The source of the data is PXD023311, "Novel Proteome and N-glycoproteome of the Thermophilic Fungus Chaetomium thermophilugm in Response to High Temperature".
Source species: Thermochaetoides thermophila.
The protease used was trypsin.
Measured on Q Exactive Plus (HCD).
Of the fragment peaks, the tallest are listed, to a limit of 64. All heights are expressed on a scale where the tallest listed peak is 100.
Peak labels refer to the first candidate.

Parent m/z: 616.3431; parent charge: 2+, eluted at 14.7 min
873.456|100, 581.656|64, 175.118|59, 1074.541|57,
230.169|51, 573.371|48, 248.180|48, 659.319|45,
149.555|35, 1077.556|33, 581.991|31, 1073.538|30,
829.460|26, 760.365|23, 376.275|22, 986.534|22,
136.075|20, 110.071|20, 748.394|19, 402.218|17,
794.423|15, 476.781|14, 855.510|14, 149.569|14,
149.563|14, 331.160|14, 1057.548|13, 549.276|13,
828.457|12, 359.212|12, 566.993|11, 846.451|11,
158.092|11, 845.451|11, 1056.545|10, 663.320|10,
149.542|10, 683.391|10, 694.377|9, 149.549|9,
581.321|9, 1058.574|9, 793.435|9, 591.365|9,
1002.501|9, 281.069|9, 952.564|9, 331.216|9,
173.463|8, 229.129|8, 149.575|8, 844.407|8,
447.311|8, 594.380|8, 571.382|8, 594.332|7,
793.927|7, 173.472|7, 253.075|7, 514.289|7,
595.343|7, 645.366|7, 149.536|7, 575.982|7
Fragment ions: 175.118 [y1 +R]; 573.371 [y5]; 359.212 [b1 +[TMT6plex]-E]; 659.319 [b4 +GQD]; 760.365 [b5 +T]; 873.456 [b6 +L]; 986.534 [b7 +L]; 158.092 [y1-NH3]; 229.129 [y2-NH3]; 331.216 [a1]; 845.451 [a6]; 230.169 [whole tag]; 846.451 [a6 13C]
Call: [TMT6plex]-EGQDTLLAR
Certainty: 0.99
Alternatives: none found
PTMs: a TMT 6/10/11-plex tag on the N-terminus
Molecular formula: C49[13C]4H91N14[15N]O18
Monoisotopic mass: 1230.6771 Da
Source protein: Uncharacterized protein (CTHT_0007400, G0RYP3)
Protein's organism: Chaetomium thermophilum
Order not shown by the fragments: G2-D4